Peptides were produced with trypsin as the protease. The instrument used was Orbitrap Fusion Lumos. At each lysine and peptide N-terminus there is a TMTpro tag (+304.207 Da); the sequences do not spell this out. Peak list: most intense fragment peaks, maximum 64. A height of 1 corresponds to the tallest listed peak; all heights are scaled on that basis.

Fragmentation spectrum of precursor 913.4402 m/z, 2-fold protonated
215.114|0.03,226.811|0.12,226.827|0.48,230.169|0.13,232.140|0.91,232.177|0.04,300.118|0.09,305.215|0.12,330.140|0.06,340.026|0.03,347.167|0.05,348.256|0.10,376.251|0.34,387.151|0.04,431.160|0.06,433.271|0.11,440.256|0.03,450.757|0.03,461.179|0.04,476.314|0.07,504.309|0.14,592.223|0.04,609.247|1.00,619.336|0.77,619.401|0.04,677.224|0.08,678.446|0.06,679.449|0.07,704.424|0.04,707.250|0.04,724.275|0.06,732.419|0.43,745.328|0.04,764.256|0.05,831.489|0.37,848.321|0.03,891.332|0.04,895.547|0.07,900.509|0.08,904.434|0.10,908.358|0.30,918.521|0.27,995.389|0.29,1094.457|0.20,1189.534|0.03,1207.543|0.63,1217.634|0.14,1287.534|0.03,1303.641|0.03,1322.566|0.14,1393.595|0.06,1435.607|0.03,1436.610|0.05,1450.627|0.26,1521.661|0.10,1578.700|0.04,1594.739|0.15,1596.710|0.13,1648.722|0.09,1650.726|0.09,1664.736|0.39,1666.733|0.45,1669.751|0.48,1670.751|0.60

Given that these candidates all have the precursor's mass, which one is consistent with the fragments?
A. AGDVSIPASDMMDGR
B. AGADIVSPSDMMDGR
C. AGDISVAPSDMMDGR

Selected: B, AGADIVSPSDMMDGR.

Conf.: 99%
Explained peaks: y2-NH3 (215.114); y2 (232.140); PSD internal (300.118); tag ion (305.215); y3-NH3 (330.140); y3 (347.167); a1 (348.256); b1 (376.251); SPSD internal (387.151); PSDM internal (431.160); b2 (433.271); y4-NH3 (461.179); a3 (476.314); b3 (504.309); y5-NH3 (592.223); y5 (609.247); b4 (619.336); PSDMMD internal (677.224); a5 (704.424); y6-NH3 (707.250); y6 (724.275); b5 (732.419); b6 (831.489); y8-NH3 (891.332); b7-H2O (900.509); p-H2O++ (904.434); y8 (908.358); b7 (918.521); y9 (995.389); y10 (1094.457); y11-H2O (1189.534); y11 (1207.543); b10 (1217.634); y12 (1322.566); y13 (1393.595); y14 (1450.627); b13 (1594.739)